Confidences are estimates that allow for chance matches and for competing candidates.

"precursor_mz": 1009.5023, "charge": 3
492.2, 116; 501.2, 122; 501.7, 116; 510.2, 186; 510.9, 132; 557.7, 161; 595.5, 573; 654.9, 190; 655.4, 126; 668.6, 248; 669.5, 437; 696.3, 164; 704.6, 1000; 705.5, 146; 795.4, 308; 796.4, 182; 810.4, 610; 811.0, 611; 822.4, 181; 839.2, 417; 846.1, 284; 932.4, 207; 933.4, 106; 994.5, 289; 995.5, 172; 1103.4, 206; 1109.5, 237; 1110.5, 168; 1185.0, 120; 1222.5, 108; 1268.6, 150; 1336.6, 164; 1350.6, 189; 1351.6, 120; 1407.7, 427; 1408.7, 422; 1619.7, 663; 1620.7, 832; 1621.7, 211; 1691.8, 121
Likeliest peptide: [TMT6plex]-FDGFVHSIGFAPGDQLDGDYVNAVTR
Match confidence: very high
Next best: none
Mods: a TMT 6/10/11-plex tag on the N-terminus
Molecular formula: C134[13C]4H201N34[15N]O42
Share of listed intensity explained: 77%
Protein: Enoyl-[acyl-carrier-protein] reductase [NADH] FabI (fabI, P0AEK5)
Residues: 85-110
Organism: Escherichia coli
Precursor neutral mass: 3025.485 Da
Residues whose order the peaks leave open: F1-D2, G3-F4, I8-G9, P12-D14, G18-D19, V21-R26
Fragment assignments: {"492.2": "b(2)", "510.2": "b(7)++", "595.5": "b(9)++", "696.3": "b(4)", "704.6": "b(11)++", "795.4": "b(5)", "796.4": "b(5) M+1", "810.4": "y(15)++", "822.4": "y(7)", "839.2": "b(14)++", "846.1": "y(16)++", "932.4": "b(6)", "933.4": "b(6) M+1", "994.5": "y(9)", "995.5": "y(9) M+1", "1103.4": "b(19)++", "1109.5": "y(10)", "1110.5": "y(10) M+1", "1185.0": "b(20)++", "1222.5": "y(11)", "1268.6": "y(24)++", "1336.6": "b(10)", "1350.6": "y(12)", "1351.6": "y(12) M+1", "1407.7": "b(11)", "1408.7": "b(11) M+1", "1619.7": "y(15)", "1620.7": "y(15) M+1"}

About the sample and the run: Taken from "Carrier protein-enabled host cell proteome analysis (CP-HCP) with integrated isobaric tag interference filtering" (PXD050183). Source organism: Escherichia coli. The study tests how a high-abundance recombinant protein (BSA) interferes with quantification of E. coli host cell proteins in TMT-multiplexed carrier-proteome experiments. It compares MS2 and MS3 (SPS with real-time search) acquisition methods and introduces an interference detection channel to flag co-isolation and co-fragmentation. The protein sample was treated with trypsin for digestion. The spectra come from Orbitrap Fusion, and fragmentation was by CID. Fragment tolerance: 0.5 m/z.